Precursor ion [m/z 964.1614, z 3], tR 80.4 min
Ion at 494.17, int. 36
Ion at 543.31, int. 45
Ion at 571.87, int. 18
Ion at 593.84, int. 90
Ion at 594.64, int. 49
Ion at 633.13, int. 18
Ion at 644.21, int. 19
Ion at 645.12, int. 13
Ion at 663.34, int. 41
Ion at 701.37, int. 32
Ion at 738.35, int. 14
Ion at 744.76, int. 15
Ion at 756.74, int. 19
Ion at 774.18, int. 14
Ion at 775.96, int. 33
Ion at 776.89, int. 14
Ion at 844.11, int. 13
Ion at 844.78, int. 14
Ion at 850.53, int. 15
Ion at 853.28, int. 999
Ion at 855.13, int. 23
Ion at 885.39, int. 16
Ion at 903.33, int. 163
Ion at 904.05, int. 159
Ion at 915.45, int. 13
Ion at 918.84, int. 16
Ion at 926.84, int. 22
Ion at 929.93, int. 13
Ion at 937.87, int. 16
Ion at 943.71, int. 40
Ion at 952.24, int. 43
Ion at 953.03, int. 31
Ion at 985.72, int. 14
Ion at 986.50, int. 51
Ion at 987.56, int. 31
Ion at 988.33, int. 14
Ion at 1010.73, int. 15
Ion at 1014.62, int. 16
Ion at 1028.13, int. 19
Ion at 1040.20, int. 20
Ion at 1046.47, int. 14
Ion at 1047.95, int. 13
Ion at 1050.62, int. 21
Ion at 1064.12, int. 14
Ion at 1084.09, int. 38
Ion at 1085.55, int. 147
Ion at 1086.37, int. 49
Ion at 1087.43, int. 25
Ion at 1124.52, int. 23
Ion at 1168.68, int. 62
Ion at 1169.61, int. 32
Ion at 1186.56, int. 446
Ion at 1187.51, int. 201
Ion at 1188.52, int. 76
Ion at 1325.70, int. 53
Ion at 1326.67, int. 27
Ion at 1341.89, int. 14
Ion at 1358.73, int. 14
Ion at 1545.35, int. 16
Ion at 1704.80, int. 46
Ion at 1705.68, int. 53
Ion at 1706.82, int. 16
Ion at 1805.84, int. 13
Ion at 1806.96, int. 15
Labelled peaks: 853.28 is y16++; 1186.56 is b9; 1187.51 is b9 isotope; 903.33 is y17++; 1085.55 is b8; 593.84 is b9++; 1168.68 is b9-H2O; 1705.68 is y16 isotope; 1325.70 is y12; 986.50 is b7; 1086.37 is b8 isotope; 1704.80 is y16; 543.31 is b8++; 663.34 is y12++; 775.96 is y14++; 701.37 is b4; 1169.61 is b9-H2O isotope; 987.56 is b7 isotope; 1326.67 is y12 isotope; 1806.96 is y17 isotope; 1805.84 is y17
Suggested sequence: (tmt)-GWDLVDAVTPGPQPTLEQLEEGGPR
Probability correct: 0.90
Other possibilities: none in contention
PTMs: a TMT 6/10/11-plex tag on the N-terminus
Calculated monoisotopic mass: 2889.4711 Da
Mass error: -3.0 ppm
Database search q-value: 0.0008
Protein: Inverted formin-2 (INF2, Q27J81)
Protein positions: 1046-1070

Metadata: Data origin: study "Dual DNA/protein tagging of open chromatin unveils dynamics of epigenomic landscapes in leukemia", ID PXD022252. This sample is of Homo sapiens origin. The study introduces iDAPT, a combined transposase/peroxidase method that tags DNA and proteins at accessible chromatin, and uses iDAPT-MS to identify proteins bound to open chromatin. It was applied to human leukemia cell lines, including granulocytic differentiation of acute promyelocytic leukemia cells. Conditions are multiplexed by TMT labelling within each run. The sample: material: nuclear lysate; extract: streptavidin enrichment of biotin-tagged chromatin proteins. The digest was prepared with trypsin. Instrument used: LTQ Orbitrap. Fragmentation used: CID. Fragment masses are of low resolution, good to about 0.5 m/z.